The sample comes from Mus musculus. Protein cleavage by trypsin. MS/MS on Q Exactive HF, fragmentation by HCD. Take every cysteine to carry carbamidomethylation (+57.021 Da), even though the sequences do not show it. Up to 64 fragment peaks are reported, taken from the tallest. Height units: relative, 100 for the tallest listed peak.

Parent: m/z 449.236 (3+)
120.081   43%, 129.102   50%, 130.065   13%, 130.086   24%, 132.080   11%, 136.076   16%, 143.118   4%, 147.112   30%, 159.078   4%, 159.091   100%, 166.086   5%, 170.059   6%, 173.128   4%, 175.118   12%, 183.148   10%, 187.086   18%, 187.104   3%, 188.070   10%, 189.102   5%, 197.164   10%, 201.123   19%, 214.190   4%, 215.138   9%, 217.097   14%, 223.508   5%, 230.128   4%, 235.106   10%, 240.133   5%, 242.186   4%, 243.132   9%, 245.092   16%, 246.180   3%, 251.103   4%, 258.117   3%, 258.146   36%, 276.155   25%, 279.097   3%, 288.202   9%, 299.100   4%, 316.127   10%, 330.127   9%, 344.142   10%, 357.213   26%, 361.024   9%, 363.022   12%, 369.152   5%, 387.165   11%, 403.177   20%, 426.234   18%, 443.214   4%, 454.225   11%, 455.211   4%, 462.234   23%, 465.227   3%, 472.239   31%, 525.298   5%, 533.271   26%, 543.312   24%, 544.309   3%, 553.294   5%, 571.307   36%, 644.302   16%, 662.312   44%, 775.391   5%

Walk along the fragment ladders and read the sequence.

The precursor's neutral mass is 1344.686 Da, given m/z 449.236 and charge 3+.

y-ion ladder, read starting at the C-terminus, from H2O plus a proton (19.018):
y1 147.112: +128.094 = K
y2 276.155: +129.043 = E
y3 462.234: +186.079 = W
y4 533.271: +71.037 = A
y5 662.312: +129.041 = E
y6 775.391: +113.079 = L/I
How far from the last y ion to MH+? 570.30 = a gap, left open

b-ion ladder, read starting at the N-terminus, from a single proton (1.007):
b2 242.186: +241.179 = maybe K + L/I; order not shown
b3 357.213: +115.027 = D
b4 472.239: +115.026 = D
b5 571.307: +99.068 = V

What the steps support is (241.179 Da)DDVLEAWEK; they leave the rest open. Leu and Ile weigh the same, so both are written L.

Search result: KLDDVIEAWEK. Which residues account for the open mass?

Gap 241.179 -> KL (241.179)
Whole peptide: calculated 1344.693 Da, measured 1344.686.

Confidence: very high
Fragment annotation:
y1-H2O: 129.10
y1-NH3: 130.09
y1: 147.11
Imm-W: 159.09
a2: 214.19
internal IE-CO: 215.14
b2: 242.19
internal IE: 243.13
y2-H2O: 258.15
y2: 276.16
internal WE: 316.13
internal DDV: 330.13
internal LDD: 344.14
b3: 357.21
internal EAW-H2O: 369.15
internal EAW: 387.17
internal LDDV: 443.21
b4-H2O: 454.23
b4-NH3: 455.21
y3: 462.23
b4: 472.24
y4: 533.27
a5: 543.31
b5-H2O: 553.29
b5: 571.31
y5-H2O: 644.30
y5: 662.31
y6: 775.39